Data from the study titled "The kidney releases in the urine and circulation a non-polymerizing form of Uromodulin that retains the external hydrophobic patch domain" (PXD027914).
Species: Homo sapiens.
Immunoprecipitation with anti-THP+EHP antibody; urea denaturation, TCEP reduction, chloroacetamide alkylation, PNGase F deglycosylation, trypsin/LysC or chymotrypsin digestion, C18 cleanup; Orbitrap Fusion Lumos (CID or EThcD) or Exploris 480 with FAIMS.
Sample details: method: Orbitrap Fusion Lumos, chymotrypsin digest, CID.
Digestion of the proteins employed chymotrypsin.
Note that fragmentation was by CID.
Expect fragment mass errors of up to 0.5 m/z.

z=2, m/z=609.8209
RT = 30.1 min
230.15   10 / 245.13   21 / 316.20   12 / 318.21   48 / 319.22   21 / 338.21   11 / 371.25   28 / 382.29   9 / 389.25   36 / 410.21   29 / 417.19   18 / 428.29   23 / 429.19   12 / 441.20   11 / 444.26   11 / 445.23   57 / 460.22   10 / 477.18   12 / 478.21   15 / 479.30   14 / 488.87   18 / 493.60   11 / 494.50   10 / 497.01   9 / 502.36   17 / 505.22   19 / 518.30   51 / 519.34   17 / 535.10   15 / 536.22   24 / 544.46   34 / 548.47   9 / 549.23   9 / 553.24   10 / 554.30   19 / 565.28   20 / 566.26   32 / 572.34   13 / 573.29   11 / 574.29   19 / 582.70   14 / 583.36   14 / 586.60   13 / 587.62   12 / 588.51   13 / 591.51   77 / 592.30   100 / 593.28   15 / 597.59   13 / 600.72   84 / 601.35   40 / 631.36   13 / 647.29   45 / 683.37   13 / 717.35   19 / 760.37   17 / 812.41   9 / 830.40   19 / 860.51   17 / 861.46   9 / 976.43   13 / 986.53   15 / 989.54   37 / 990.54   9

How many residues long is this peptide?
Peptide length = 10 residues.

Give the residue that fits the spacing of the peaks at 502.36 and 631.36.
The gap equals 129.00 and corresponds to glutamate (E), which has a residue mass of 129.04.

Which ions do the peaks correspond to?
389.25 y3 +RTL; 502.36 y4 +I; 631.36 y5 +E; 316.20 y5++; 860.51 y7 +TQ; 989.54 y8 +E; 230.15 b2 +TQ; 460.22 b4 +ET; 717.35 b6 +QE; 830.40 b7 +I; 986.53 b8 +R; 544.46 b9++ +T; 812.41 b7-H2O; 371.25 y3-H2O or y6-H2O++; 600.72 precursor-H2O++; 861.46 y7 iso1; 990.54 y8 iso1

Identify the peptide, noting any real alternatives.
#1 TQETQEIRTL | very high

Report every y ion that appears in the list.
y3, y4, y5, y7 and y8.